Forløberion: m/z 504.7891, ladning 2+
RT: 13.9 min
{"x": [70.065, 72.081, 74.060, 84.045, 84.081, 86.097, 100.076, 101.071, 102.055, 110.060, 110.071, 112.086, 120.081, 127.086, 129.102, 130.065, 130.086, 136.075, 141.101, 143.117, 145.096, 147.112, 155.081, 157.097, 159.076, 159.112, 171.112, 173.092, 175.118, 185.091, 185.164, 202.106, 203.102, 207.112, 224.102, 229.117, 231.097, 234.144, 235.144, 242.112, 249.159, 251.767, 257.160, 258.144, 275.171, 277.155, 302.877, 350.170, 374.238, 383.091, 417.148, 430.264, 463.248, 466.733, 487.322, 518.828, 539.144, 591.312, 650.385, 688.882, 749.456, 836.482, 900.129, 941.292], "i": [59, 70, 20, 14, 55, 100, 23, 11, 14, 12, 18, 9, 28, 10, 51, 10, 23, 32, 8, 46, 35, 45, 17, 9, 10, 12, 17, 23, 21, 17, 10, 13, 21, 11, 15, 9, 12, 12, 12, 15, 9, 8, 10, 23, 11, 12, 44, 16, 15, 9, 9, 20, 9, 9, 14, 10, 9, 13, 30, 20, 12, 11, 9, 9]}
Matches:
1) ATSVYLVQK - very strong, 99%
Modified residues: none; Chemical formula: C46H77N11O14; Calculated mass: 1007.5651 Da; Error: -1.5 ppm; Explained intensity: 51%; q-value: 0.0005; From protein: DIS3-like exonuclease 2 (Dis3l2, Q8CI75); Position in protein: 429-437; Precursor neutral mass: 1007.564 Da
Fragment matches:
- 86.097: imm L/I
- 72.081: imm V
- 84.081: imm K-NH3
- 129.102: y1-H2O
- 147.112: y1
- 145.096: a2
- 136.075: imm Y
- 650.385: y5
- 258.144: y2-NH3
- 173.092: b2
- 130.086: y1-NH3
- 74.060: imm T
- 155.081: b2-H2O
- 350.170: internal-SVY
- 374.238: y3
- 242.112: b3-H2O
- 487.322: y4
- 84.045: imm Q-NH3
- 749.456: y6
- 836.482: y7
- 275.171: y2
- 101.071: imm Q
- 257.160: y2-H2O

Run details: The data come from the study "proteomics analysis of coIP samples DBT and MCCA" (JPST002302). Source species: Mus musculus. The sample: genotype: wild type; treatment: anti-MCCA antibody pull-down. Peptides were generated by digestion with trypsin. MS2 spectra: HCD, acquired on Q Exactive.